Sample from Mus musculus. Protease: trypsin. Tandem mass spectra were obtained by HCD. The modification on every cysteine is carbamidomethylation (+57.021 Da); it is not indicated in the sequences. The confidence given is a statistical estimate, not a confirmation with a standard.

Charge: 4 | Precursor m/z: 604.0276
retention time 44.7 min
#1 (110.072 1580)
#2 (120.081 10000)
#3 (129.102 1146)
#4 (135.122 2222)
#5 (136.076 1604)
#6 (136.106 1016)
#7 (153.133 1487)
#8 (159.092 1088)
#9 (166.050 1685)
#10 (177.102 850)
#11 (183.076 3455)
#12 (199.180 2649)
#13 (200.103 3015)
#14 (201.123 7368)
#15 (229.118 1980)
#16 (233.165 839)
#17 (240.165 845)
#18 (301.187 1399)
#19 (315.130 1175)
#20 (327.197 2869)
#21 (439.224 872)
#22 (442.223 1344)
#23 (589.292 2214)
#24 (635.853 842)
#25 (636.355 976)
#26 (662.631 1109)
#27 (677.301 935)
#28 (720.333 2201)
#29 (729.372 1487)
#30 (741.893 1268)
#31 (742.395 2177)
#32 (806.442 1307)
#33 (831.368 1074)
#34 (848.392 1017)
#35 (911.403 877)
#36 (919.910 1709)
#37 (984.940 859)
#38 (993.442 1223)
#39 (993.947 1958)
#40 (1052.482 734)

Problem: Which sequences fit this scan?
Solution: AQDLFGDDHNK[+6.0201]NGFQMFDSSK[+6.0201]
How sure: 99%
Other contenders: none in contention

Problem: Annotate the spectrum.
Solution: 120.081 imm. F | 201.123 DL-CO internal | 183.076 b2-NH3 | 200.103 b2 | 327.197 y3 | 135.122 y1-H2O | 589.292 y5 | 720.333 y6 | 229.118 DL internal | 993.947 y17²⁺ M+1 | 919.910 y16²⁺ | 110.072 imm. H | 153.133 y1 | 442.223 y4 | 993.442 y17²⁺ | 315.130 b3 | 662.631 y17³⁺ | 831.368 y7-NH3 | 848.392 y7 | 136.106 y1-NH3 | 911.403 y16-NH3²⁺ | 984.940 y17-NH3²⁺ | 240.165 y2 | 1052.482 y9

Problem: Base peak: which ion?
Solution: The signal at m/z 120.081 is annotated imm. F: the immonium ion of phenylalanine.

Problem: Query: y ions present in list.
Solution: y1, y2, y3, y4, y5, y6, y7, y9, y16 and y17.

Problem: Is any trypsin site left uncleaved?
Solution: Zero.

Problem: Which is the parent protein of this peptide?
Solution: Melanotransferrin (Meltf, Q9R0R1), residues 645 to 665.